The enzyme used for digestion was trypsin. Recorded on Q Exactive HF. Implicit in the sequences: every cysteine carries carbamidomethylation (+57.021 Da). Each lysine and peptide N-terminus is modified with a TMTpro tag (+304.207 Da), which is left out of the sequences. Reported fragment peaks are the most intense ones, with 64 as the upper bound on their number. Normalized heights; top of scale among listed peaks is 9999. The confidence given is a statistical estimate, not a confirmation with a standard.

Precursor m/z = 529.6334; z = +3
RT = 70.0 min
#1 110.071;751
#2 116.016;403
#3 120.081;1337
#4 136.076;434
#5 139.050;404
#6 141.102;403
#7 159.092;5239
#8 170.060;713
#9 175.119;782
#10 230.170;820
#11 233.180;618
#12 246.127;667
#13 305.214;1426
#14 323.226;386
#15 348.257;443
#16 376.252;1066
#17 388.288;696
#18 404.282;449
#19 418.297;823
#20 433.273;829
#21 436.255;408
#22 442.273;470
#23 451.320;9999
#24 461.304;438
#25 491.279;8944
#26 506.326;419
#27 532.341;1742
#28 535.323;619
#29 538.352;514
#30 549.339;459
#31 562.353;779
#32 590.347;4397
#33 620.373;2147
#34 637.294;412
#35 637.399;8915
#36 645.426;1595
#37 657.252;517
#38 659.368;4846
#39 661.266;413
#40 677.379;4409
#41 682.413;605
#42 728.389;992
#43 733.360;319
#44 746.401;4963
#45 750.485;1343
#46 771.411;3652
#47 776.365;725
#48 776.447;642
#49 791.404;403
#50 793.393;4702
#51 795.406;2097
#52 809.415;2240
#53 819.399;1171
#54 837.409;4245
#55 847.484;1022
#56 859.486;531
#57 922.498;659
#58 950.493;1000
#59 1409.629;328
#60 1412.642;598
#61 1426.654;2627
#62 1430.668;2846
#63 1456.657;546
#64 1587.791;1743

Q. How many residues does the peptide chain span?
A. 8 residues.

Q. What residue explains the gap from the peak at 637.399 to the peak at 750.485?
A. They sit 113.086 apart, and that matches leucine or isoleucine (L/I) (residue mass 113.084).

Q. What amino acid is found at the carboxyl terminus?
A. K = lysine.

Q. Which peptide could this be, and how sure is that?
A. ADVSCLWK (almost certain, 99%)

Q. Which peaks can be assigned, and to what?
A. 159.092: immonium W | 305.214: intact tag | 348.257: a1 | 376.252: b1 | 451.320: y1 | 491.279: b2 | 562.353: a3 | 590.347: b3 | 620.373: y2-NH3 | 637.399: y2 | 659.368: b4-H2O | 677.379: b4 | 750.485: y3 | 809.415: a5 | 819.399: b5-H2O | 837.409: b5 | 922.498: a6 | 950.493: b6